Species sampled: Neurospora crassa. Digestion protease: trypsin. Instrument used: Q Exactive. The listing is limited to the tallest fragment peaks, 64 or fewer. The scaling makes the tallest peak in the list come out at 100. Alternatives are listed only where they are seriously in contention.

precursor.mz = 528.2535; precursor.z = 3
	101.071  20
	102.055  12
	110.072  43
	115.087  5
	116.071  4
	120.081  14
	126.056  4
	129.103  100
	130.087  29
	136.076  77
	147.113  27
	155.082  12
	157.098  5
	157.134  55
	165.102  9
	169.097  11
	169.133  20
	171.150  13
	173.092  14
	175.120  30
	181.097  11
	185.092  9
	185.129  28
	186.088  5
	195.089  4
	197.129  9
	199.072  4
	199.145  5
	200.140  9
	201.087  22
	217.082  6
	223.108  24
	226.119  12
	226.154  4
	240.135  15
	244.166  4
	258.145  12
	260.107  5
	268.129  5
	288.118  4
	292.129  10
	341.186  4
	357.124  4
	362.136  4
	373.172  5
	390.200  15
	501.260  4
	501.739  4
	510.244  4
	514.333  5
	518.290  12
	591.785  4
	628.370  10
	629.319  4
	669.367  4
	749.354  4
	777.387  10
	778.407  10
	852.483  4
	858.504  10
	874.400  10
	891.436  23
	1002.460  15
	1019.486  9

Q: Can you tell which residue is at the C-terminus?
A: K, that is, lysine.

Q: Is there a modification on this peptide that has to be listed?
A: No, none to report.

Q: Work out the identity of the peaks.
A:
  147.11 y1
  390.20 y3
  518.29 y4
  777.39 y6
  891.44 y7
  1019.49 y8
  510.24 y8^2+
  591.79 y9^2+
  185.13 b2
  129.10 y1-18
  130.09 y1-17
  258.15 y2-18
  373.17 y3-17
  501.26 y4-17
  629.32 y5-17
  874.40 y7-17
  1002.46 y8-17
  501.74 y8-17^2+
  157.13 a2
  288.12 int. AES
  101.07 immonium Q
  102.06 immonium E
  136.08 immonium Y

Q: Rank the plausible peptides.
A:
1. LAESYQNMQKNEK | 0.99

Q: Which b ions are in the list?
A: b2.

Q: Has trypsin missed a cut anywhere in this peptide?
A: 1; cleavage was missed after K10.

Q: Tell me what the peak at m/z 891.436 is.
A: Identity of m/z 891.436: y7 - the last 7 residues (NMQKNEK), charge 1+.

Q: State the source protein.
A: Nascent polypeptide-associated complex subunit beta (npc-2, Q7SDU4), residues 119 to 131.